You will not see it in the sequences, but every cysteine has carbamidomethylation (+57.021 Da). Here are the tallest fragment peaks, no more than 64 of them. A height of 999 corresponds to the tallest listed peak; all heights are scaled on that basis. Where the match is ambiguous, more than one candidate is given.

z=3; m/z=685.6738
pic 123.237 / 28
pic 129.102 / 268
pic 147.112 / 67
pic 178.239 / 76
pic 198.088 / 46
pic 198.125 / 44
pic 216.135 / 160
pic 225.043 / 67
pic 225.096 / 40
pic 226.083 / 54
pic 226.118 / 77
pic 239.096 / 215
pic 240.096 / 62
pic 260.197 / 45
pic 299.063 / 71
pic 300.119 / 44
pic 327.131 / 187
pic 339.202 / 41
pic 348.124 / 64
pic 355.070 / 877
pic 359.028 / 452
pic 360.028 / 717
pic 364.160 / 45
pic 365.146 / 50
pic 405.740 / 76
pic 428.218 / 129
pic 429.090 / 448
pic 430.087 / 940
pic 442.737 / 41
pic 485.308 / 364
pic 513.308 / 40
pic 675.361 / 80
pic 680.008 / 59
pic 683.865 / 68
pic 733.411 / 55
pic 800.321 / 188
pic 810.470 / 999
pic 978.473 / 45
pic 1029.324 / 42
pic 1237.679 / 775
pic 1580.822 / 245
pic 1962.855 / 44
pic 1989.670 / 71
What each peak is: 147.112 y1 +K | 260.197 y2 +I | 485.308 y4 +PQ | 810.470 y7 +PVE | 405.740 y7²⁺ | 513.308 y9²⁺ +SK | 1237.679 y11 +PD | 683.865 y12²⁺ +E | 1580.822 y14 +DV | 129.102 y1-H2O | 225.096 b2-H2O | 226.083 b2-NH3 | 327.131 b3-NH3 | 800.321 b7-H2O | 300.119 internal PDS | 339.202 internal PQI | 348.124 internal TMD | 428.218 internal PDSK
Top candidate: QNTMDVEPDSKPVEPQIK
Probability correct: 99%
PTMs: none
Monoisotopic mass: 2053.9990 Da
Error: +0.3 ppm
Matched intensity: 43%
Bond coverage: 8 of 17
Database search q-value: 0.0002
Protein match: Uncharacterized protein LOC113498627 (LOC113498627, A0A7E5W1L2)
Position in protein: 134-151
Taxon: Trichoplusia ni
Precursor neutral mass: 2054.000 Da
Order taken from the database: Q1-M4, D5-V6, P8-D9, S10-K11, P12-E14, P15-Q16

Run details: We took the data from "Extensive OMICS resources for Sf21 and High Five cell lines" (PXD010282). Organisms in this study: Spodoptera frugiperda and Trichoplusia ni. Recorded for this sample: strain: High Five; material: cells; extract: tryptic peptides, high pH reversed-phase prefractionated; method: MaxQuant Andromeda peak list, HCD FTMS. Proteins were digested with trypsin. Fragment peaks have been charge-reduced to 1+ wherever their charge could be determined.